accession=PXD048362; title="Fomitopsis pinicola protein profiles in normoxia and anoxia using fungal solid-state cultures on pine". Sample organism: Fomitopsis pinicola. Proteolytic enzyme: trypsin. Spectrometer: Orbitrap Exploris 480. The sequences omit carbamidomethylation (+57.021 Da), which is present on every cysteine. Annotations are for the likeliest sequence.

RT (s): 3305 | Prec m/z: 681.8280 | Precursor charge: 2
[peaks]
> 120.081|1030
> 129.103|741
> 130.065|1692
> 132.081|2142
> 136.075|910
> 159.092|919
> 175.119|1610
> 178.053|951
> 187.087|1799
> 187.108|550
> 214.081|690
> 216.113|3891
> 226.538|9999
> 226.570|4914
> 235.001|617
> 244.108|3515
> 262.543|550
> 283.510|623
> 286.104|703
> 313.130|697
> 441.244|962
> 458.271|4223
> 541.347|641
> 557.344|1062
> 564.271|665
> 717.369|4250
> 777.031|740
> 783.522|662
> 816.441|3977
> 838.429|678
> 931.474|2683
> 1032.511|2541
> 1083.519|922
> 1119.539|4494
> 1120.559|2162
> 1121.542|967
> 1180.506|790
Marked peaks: {"175.12": "y1 +R", "458.27": "y4 +PVS", "557.34": "y5 +V", "717.37": "y6 +C", "816.44": "y7 +V", "931.47": "y8 +D", "1032.51": "y9 +T", "1119.54": "y10 +S", "244.11": "b2 +GW", "441.24": "y4-NH3", "313.13": "b3-H2O", "216.11": "a2", "187.11": "VS internal", "159.09": "immonium W"}
Shortlist:
1. GWSTDVCVPVSR 99%
Modified residues: only the fixed ones
Matched intensity: 50%
Observed mass: 1361.641 Da
Residues the ladder does not order: G1-W2, P9-S11